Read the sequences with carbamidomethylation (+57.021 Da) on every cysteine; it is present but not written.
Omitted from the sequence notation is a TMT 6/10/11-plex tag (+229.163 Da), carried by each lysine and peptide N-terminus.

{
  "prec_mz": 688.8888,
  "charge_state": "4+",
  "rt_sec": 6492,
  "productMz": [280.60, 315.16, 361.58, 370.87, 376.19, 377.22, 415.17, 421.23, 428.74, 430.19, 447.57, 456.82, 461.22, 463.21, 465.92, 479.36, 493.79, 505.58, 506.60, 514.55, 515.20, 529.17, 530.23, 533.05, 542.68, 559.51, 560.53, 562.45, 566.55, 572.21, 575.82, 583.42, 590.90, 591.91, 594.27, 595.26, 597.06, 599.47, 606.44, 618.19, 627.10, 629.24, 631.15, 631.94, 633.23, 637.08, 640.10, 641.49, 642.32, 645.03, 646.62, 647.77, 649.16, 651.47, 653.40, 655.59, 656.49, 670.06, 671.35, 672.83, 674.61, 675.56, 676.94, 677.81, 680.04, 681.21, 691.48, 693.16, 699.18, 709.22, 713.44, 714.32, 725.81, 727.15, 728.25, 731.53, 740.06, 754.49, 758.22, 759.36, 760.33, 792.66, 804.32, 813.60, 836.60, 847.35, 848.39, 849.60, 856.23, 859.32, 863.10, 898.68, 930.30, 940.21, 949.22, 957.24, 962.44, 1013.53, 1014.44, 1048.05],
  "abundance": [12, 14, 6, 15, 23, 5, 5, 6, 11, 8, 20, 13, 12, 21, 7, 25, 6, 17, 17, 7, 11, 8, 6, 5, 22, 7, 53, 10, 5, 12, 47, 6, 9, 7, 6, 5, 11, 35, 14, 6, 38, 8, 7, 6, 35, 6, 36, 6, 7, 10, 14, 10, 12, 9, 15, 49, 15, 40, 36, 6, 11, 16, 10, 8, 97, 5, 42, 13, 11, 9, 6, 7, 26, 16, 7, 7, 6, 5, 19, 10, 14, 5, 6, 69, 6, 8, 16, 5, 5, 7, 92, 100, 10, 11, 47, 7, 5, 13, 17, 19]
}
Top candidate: MKPPVLSVAPFVATES[Phospho]PSK [near certain]
Calculated mass: 2751.5255 Da
Mass error: +0.2 ppm
Matched intensity: 38%
Cleavages seen: 12 of 18
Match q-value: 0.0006
Protein: Histone-lysine N-methyltransferase ASH1L (ASH1L, Q9NR48)
Residues: 903-921
Taxon: Homo sapiens
Observed mass: 2751.526 Da
Residues the ladder does not order: M1-P4, V5-S7, V8-A9
Annotation: 898.68 = b13(2+), 863.10 = b12(2+), 813.60 = b11(2+), 560.53 = y3, 949.22 = b14(2+), 691.48 = b9(2+), 479.36 = y6(2+), 376.19 = y1, 463.21 = y2, 1048.05 = b16-H3PO4(2+), 758.22 = y5-H3PO4, 727.15 = y4, 606.44 = b7(2+), 1013.53 = b15(2+), 456.82 = b4(2+), 428.74 = y5(2+), 759.36 = y5-H3PO4 isotope, 930.30 = y7-H3PO4, 465.92 = y7-H3PO4(2+), 728.25 = y4 isotope, 859.32 = y6-H3PO4, 740.06 = b10(2+), 672.83 = y11-H3PO4(2+), 856.23 = y5, 377.22 = y1 isotope

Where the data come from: The sample derives from Homo sapiens. Conditions of this sample: strain: HEK293T; material: cells; extract: phosphopeptide enrichment (Fe-NTA); fraction: 1. Proteolysis was carried out with trypsin. How were the spectra acquired? On Orbitrap Fusion Lumos, using CID. Fragment tolerance: 0.5 m/z.